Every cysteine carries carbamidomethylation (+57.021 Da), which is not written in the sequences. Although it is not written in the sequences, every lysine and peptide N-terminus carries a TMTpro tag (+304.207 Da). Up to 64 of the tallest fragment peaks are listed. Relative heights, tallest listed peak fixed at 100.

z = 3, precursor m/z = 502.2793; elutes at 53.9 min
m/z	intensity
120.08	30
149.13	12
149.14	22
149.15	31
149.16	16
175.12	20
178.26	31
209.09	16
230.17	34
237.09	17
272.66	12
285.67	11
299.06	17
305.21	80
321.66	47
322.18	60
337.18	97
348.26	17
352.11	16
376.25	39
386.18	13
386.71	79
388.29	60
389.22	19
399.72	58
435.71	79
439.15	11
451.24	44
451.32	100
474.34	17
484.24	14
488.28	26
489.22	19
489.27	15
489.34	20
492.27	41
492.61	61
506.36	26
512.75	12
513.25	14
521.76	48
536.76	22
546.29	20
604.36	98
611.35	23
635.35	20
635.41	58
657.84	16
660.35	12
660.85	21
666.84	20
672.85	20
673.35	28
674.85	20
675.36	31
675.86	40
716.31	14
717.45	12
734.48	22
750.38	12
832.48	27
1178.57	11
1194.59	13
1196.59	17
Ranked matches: unidentified
Precursor neutral mass: 1503.816 Da

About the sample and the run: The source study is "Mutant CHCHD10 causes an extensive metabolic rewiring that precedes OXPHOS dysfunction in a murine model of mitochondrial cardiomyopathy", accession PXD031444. Biological source: Mus musculus. Experimental condition: material: heart. The proteins had been digested by trypsin. The measurements used Orbitrap Fusion Lumos as the mass spectrometer and HCD for fragmentation.